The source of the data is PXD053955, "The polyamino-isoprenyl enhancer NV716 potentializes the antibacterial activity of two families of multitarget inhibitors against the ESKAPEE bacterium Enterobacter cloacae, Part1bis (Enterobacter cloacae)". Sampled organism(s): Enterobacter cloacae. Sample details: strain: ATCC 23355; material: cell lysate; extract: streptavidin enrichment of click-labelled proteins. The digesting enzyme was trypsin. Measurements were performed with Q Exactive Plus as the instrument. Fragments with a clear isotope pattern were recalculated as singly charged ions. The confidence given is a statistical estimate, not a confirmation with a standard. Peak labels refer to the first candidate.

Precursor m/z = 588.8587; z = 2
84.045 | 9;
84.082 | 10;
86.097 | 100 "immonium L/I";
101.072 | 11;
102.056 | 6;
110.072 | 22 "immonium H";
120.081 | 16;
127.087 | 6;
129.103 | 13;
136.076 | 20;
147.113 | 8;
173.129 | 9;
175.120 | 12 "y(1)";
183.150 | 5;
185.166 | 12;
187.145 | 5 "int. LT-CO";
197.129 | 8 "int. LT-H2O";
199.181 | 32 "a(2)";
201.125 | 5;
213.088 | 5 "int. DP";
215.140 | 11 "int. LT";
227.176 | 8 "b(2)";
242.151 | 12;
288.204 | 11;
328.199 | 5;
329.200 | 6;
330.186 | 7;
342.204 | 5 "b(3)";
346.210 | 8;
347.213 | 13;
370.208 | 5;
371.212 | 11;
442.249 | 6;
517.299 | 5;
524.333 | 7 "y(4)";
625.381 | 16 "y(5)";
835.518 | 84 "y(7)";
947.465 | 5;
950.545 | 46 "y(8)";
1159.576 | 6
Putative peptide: IIDPLTHLVR 99%
Chemical formula: C54H93N15O14
Intensity explained: 61%
Bonds covered: 5 of 9
Observed mass: 1175.703 Da